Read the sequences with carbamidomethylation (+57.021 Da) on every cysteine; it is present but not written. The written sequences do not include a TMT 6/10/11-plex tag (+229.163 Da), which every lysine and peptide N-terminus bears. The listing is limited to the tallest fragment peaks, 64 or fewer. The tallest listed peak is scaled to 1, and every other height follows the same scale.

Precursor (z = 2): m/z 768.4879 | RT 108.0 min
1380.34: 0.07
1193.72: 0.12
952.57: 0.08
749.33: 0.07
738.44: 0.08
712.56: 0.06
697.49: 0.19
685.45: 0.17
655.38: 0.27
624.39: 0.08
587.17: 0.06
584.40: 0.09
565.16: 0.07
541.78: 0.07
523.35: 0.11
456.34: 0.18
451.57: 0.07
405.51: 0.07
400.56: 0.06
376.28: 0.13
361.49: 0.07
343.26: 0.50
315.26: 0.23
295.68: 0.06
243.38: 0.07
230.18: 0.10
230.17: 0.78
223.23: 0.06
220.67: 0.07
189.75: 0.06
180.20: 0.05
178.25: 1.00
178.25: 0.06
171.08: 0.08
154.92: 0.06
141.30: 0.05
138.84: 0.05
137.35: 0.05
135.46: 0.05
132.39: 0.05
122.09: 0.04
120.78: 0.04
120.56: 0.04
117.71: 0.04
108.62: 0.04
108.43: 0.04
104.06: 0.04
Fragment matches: 230.17 (tag ion), 315.26 (a1), 343.26 (b1), 376.28 (y1), 456.34 (b2), 523.35 (y2), 584.40 (b3), 624.39 (y3), 685.45 (b4), 738.44 (y4), 952.57 (y6), 1193.72 (y8)
Proposed peptide: LLQTLNTFK
ID confidence: confident, 99%
Mods: only the fixed ones
Theoretical neutral mass: 1534.9489 Da
Precursor error: +8.1 ppm
Bond coverage: 8 of 8
Protein match: ATPase AAA-type core domain-containing protein (Dhaf_4680, B8FXS6)
Location: 51-59
Observed mass: 1534.961 Da

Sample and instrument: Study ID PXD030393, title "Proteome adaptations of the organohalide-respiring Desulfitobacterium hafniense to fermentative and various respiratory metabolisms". Organism(s): Desulfitobacterium hafniense DCB-2. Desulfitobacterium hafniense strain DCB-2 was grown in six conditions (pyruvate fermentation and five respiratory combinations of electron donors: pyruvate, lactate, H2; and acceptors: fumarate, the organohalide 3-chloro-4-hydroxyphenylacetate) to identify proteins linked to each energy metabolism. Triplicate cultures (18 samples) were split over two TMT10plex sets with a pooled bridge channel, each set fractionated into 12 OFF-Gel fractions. Conditions of this sample: strain: DCB-2; material: cells; extract: OFF-Gel peptide fraction; fraction: 12. For digestion, trypsin was used. Instrument and fragmentation method: Orbitrap Fusion Lumos, HCD.